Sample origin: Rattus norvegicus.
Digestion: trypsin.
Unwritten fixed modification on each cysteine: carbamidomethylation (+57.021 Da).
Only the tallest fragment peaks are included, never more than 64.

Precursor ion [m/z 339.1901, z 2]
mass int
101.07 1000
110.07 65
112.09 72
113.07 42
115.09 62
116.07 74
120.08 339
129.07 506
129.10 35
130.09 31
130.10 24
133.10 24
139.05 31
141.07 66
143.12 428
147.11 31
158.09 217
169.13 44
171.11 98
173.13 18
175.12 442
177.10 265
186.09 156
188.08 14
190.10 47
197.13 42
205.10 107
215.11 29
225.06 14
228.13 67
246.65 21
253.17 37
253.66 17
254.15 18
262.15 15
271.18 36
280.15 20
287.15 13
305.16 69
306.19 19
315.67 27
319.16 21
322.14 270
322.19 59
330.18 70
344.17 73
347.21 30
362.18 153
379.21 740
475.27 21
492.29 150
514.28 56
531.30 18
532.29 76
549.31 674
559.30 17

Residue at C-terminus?
Arginine, written R.

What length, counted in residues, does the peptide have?
7 residues in total.

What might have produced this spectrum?
GAGLGFR (confidence 0.98)

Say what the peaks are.
101.07 a(2), 112.09 imm R-NH3, 120.08 imm F, 129.07 b(2), 143.12 internal GL-CO, 158.09 a(3), 171.11 internal GL, 175.12 y(1), 177.10 internal GF-CO, 186.09 b(3), 205.10 internal GF, 228.13 internal GLG, 246.65 y(4)++, 305.16 y(2)-NH3, 322.19 y(2), 330.18 prec-H2O++, 362.18 y(3)-NH3, 379.21 y(3), 475.27 y(4)-NH3, 492.29 y(4), 532.29 y(5)-NH3, 549.31 y(5)

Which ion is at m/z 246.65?
m/z 246.65: y(4)++, the last 4 residues (LGFR), charge 2+.

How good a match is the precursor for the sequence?
With a calculated m/z of 339.1901, the error comes to 0.0 ppm.

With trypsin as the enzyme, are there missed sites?
Missed sites: 0.